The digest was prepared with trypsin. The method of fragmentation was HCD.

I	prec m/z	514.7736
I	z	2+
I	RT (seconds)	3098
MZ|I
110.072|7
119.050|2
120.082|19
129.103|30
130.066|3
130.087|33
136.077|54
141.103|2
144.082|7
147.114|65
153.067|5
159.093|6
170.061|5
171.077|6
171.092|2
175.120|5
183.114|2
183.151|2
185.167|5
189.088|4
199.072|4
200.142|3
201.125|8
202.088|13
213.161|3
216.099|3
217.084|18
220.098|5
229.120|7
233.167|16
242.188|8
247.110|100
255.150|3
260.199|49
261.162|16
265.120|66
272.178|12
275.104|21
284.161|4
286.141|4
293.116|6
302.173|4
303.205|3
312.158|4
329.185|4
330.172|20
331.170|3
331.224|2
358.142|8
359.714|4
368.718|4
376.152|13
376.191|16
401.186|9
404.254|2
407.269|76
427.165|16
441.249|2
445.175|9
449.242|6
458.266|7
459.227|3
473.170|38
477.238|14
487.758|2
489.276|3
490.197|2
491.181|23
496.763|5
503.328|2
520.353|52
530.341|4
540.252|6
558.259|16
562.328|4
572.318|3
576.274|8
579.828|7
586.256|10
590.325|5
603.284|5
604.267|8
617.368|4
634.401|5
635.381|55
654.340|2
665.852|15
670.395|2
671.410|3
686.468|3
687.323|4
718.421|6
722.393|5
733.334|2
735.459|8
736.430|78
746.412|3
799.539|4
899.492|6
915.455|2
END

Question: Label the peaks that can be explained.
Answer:
120.082 → Imm-F
129.103 → y1-H2O
130.087 → y1-NH3
136.077 → Imm-Y
147.114 → y1
189.088 → internal TN(deam)-CO
199.072 → internal TN(deam)-H2O
201.125 → internal N(deam)I-CO
217.084 → internal TN(deam)
229.120 → internal N(deam)I
233.167 → internal IF-CO
242.188 → y2-H2O
260.199 → y2
261.162 → internal IF
265.120 → a2
275.104 → b2-H2O
293.116 → b2
359.714 → y6-H2O++
368.718 → y6++
376.152 → b3-H2O
376.191 → internal N(deam)IF
407.269 → y3
441.249 → y7-H2O++
477.238 → internal TN(deam)IF
489.276 → internal N(deam)IFL
491.181 → b4-H2O
503.328 → y4-NH3
520.353 → y4
604.267 → b5-H2O
635.381 → y5
718.421 → y6-H2O
736.430 → y6
899.492 → y7

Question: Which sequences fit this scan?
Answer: EYTN(deam)IFLK (99%)